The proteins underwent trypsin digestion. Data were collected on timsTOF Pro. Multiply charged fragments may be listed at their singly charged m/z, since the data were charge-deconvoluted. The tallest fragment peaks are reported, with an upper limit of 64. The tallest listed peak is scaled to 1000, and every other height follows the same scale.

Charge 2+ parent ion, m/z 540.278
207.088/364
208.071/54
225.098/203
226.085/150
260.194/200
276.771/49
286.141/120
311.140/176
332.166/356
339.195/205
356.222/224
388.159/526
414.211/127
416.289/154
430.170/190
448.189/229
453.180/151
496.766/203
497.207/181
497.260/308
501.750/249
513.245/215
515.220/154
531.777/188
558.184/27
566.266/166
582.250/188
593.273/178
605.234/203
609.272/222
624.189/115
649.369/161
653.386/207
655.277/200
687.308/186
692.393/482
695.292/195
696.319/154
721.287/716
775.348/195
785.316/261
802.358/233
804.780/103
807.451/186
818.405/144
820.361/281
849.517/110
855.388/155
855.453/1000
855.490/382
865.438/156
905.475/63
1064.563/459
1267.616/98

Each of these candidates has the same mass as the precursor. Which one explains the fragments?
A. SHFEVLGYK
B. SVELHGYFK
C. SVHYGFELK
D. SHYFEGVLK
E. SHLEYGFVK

Choice D, SHYFEGVLK.

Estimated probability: 0.99
Ion assignments:
260.194: y2 +LK
416.289: y4 +GV
692.393: y6 +FE
855.453: y7 +Y
496.766: y8²⁺ +H
225.098: b2 +SH
388.159: b3 +Y
721.287: b6 +FEG
820.361: b7 +V
207.088: b2-H2O
802.358: b7-H2O